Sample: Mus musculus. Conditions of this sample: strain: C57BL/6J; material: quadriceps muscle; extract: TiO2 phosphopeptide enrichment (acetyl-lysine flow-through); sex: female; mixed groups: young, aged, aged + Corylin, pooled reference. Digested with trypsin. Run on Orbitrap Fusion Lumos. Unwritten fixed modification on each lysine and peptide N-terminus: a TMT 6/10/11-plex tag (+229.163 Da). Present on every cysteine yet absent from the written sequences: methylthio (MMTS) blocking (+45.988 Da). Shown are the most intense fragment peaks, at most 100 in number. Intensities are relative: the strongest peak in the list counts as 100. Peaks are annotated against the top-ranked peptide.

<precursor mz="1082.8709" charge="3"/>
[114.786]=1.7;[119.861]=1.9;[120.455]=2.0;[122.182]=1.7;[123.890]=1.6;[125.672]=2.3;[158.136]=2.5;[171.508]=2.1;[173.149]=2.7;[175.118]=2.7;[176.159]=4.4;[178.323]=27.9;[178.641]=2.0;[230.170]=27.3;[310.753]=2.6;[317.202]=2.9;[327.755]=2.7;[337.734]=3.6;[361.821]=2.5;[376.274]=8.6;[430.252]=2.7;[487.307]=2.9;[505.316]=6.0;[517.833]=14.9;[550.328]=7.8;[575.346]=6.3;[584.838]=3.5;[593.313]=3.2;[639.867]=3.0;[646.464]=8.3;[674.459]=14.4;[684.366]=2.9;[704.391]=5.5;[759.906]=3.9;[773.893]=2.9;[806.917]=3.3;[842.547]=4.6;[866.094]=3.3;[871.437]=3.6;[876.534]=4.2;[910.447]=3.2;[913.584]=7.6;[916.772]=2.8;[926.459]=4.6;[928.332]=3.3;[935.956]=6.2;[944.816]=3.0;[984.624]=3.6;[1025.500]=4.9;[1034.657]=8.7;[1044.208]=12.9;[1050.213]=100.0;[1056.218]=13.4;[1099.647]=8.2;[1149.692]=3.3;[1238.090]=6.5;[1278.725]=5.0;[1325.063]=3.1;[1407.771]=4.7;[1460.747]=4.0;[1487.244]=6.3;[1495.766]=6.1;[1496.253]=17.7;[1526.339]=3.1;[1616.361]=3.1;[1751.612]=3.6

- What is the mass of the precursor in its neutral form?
  That works out to 3245.591 Da: (m/z − 1.00728) × 3.

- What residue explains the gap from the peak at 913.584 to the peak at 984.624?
  The residue matching the gap of 71.040 is alanine (A), residue mass 71.037.

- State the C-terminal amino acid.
  K (lysine).

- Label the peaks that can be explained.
  376.274  y1+
505.316  y2+
1034.657  y5+
517.833  y5++
1149.692  y6+
575.346  y6++
1278.725  y7+
639.867  y7++
1407.771  y8+
704.391  y8++
926.459  y12++
317.202  b1+
674.459  b2+
337.734  b2++
842.547  b4+
913.584  b5+
984.624  b6+
1099.647  b7+
550.328  b7++
487.307  y2-H2O+
759.906  y9-H2O++
1025.500  y14-H3PO4++
1238.090  y19-H3PO4++
584.838  b8-H3PO4++
806.917  b12-H3PO4++
871.437  b13-H3PO4++
935.956  b14-H3PO4++
646.464  a2+
1050.213  p-H3PO4+++
230.170  tag ion

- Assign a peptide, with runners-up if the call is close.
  {"SKPAAADS(ph)EGEEEEEDTAKEK": "confident"}

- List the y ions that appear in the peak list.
  y1, y2, y5, y6, y7, y8 and y12.

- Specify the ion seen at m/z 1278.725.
  The annotation at m/z 1278.725 is y7+, which stands for the last 7 residues (EDTAKEK), charge 1+.